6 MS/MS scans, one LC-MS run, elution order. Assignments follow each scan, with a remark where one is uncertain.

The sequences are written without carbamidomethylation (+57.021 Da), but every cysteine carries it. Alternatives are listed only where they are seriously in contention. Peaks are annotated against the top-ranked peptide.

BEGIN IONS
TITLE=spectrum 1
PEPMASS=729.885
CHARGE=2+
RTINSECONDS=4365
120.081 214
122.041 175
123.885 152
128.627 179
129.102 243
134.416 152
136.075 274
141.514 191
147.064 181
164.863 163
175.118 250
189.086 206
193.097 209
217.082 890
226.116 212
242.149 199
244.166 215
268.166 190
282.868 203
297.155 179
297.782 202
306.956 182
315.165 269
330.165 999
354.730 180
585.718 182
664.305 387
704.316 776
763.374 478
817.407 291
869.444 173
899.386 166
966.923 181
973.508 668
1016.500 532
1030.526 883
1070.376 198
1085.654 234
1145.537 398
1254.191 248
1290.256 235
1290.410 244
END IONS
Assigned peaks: {"664.31": "y6", "763.37": "y7 +V", "973.51": "y9 +PI", "1030.53": "y10 +G", "217.08": "b2 +TD", "330.17": "b3 +L", "129.10": "y1-H2O", "315.17": "y3-NH3", "189.09": "a2", "268.17": "int. GPI"}
Top hit: TDLVGPIVCTAANK
Estimated confidence: 90%
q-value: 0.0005
Order not fixed by the main ion series: T1-D2, P6-I7, C9-K14
Another precursor seems to contribute: NSLEAQIAEAEER, charge 2, m/z 730.35; its peaks: y1 175.12, y6 704.32, y7 817.41, y9 1016.50, y10 1145.54

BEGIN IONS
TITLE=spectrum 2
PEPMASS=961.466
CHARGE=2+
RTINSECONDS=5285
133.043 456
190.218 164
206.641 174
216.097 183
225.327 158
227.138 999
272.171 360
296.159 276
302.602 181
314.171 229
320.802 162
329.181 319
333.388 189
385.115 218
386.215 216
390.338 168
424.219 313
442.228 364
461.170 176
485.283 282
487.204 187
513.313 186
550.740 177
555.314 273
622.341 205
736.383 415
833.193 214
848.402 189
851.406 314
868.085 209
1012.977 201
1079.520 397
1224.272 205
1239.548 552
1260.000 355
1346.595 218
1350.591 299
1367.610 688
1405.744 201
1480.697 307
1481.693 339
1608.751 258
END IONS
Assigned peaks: {"272.17": "y2 +PR", "386.22": "y3 +N", "485.28": "y4 +V", "622.34": "y5 +H", "736.38": "y6 +N", "851.41": "y7 +D", "1079.52": "y9 +LD", "1239.55": "y10 +C", "1367.61": "y11 +Q", "1480.70": "y12 +I", "1608.75": "y13 +Q", "848.40": "y14++ +S", "227.14": "b2 +[+42.0106]-AL", "314.17": "b3 +S", "442.23": "b4 +Q", "555.31": "b5 +I", "1350.59": "y11-NH3", "296.16": "b3-H2O", "424.22": "b4-H2O", "216.10": "int. SQ", "329.18": "int. LSQ", "133.04": "Imm-C(cam)", "1481.69": "y12 M+1"}
Top hit: [+42.0106]-ALSQIQCLDDNHVNPR
Estimated confidence: 99%
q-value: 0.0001
From protein: Mucin-5AC-like (LOC115574765, A0A671YMJ9)
Protein positions: 2-17
Order not fixed by the main ion series: A1-L2, L8-D9, P15-R16

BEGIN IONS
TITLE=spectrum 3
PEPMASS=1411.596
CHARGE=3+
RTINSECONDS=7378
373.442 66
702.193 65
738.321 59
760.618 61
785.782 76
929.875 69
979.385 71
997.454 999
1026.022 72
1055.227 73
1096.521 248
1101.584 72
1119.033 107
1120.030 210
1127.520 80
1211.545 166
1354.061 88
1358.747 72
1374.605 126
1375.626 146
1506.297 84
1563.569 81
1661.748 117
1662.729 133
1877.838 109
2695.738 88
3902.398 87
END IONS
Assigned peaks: {"997.45": "y8", "1096.52": "y9 +V", "1211.55": "y10 +D", "1374.61": "y11 +Y", "1661.75": "y13 +TW", "979.39": "b9"}
Top hit: NEPDNHQSGGPEGEDCAVVNSYSQTWYDVPCSFAYPR
Estimated confidence: 60%
Alternatives: other 40%

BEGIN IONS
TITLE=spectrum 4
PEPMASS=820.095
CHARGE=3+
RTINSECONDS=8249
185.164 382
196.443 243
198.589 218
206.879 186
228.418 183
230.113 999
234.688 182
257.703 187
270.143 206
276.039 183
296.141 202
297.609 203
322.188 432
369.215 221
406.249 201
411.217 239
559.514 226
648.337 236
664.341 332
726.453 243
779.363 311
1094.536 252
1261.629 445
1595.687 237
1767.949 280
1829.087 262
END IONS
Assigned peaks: {"322.19": "y2 +FR", "664.34": "y5 +LND", "779.36": "y6 +D", "1094.54": "y9 +TTI", "185.16": "a2", "270.14": "int. PTA", "369.22": "int. PTAV"}
Top hit: IVEEPTAVVSPEITTIDLNDFR
Estimated confidence: 60%
Alternatives: other 40%

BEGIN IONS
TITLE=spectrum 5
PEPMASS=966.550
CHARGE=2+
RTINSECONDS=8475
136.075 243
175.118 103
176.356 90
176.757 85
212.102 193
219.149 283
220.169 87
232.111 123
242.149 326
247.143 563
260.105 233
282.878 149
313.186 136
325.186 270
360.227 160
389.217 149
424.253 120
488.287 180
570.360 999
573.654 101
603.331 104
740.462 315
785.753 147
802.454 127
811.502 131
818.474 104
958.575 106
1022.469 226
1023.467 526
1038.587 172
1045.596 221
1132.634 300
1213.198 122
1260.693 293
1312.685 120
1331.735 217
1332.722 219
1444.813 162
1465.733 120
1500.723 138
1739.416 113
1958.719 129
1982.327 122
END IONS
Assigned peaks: {"570.36": "y5", "740.46": "y7 +GL", "811.50": "y8 +A", "958.58": "y9 +F", "1045.60": "y10 +S", "1132.63": "y11 +S", "1260.69": "y12 +Q", "1331.74": "y13 +A", "1444.81": "y14 +L", "247.14": "b2 +VF", "360.23": "b3 +I", "488.29": "b4 +Q", "219.15": "a2", "212.10": "int. PN", "242.15": "int. IQ", "313.19": "int. QLA", "325.19": "int. LPN", "389.22": "int. FIQ", "424.25": "int. PNLV"}
Top hit: VFIQLAQSSFAGLPNLVK
Estimated confidence: 99%
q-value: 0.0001
Order not fixed by the main ion series: V1-F2, G12-L13, P14-K18

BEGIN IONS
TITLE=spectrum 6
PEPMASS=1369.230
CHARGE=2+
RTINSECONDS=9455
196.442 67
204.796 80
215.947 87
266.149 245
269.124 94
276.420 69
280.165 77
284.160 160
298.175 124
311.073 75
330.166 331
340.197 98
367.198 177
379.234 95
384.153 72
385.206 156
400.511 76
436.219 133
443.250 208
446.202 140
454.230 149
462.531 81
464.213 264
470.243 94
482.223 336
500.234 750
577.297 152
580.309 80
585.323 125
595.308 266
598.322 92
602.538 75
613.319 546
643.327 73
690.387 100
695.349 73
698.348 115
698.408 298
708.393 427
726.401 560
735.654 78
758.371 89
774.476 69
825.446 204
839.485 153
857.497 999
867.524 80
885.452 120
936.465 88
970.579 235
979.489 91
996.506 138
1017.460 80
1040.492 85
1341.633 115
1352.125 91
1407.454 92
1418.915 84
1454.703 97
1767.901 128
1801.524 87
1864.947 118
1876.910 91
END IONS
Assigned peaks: {"857.50": "y8", "970.58": "y9 +L", "269.12": "b3 +GNP", "698.35": "b7", "996.51": "b10 +ANI", "1341.63": "b13 +ESE", "1454.70": "b14 +L", "1767.90": "b17 +AEL", "839.49": "y8-H2O", "979.49": "b10-NH3", "266.15": "int. PSV-H2O", "280.17": "int. PVT-H2O", "284.16": "int. PSV", "298.18": "int. PVT", "330.17": "int. IES", "385.21": "int. PSVT", "443.25": "int. TDLL", "500.23": "int. PSVTD", "598.32": "int. PVTQTA", "613.32": "int. PSVTDL"}
Top hit: GNPVTQTANIESELAELLPSVTDLLL
Estimated confidence: 90%
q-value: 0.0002
From protein: Geranylgeranyl transferase type-2 subunit alpha (RABGGTA, A0A671TXI9)
Protein positions: 558-583
Order not fixed by the main ion series: G1-P3, V4-T7, A8-I10, E11-E13, A15-L17, P19-L26

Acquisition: The sample material stems from Sparus aurata. The peptides come from proteins digested with trypsin. What were the spectra measured on? Q Exactive.